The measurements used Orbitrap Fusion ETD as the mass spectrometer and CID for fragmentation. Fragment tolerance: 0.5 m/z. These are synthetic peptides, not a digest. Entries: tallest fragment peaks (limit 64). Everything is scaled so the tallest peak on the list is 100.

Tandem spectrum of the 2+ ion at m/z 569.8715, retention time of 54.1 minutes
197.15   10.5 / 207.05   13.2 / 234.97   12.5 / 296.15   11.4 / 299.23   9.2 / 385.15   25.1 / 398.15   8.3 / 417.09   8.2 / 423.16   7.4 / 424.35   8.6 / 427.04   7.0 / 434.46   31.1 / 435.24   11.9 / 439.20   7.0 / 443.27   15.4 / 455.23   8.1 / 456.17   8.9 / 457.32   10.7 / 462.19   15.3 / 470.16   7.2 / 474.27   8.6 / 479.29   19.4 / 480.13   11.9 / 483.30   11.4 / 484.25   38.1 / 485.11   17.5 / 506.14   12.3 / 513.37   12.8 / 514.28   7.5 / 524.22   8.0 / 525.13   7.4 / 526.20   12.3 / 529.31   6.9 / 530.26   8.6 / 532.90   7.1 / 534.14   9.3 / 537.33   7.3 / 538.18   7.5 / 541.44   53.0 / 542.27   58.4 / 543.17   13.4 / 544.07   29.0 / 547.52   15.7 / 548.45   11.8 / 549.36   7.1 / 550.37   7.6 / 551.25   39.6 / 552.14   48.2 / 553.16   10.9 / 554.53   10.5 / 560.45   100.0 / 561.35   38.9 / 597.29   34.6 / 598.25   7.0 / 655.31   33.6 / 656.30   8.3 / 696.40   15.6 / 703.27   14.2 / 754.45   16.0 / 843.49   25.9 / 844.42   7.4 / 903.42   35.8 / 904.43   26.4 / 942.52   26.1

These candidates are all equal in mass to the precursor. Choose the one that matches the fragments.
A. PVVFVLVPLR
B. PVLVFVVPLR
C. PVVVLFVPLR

Pick A, PVVFVLVPLR. Matched b and y ion counts: 13 for A, 6 for B and 8 for C.

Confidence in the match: 99%
Assignments:
197.15: b2
296.15: b3
299.23: y5 2+
385.15: y3
443.27: b4
484.25: y4
524.22: b5-H2O
542.27: b5
543.17: b5 13C
560.45: parent-H2O 2+
597.29: y5
598.25: y5 13C
655.31: b6
656.30: b6 13C
696.40: y6
754.45: b7
843.49: y7
844.42: y7 13C
942.52: y8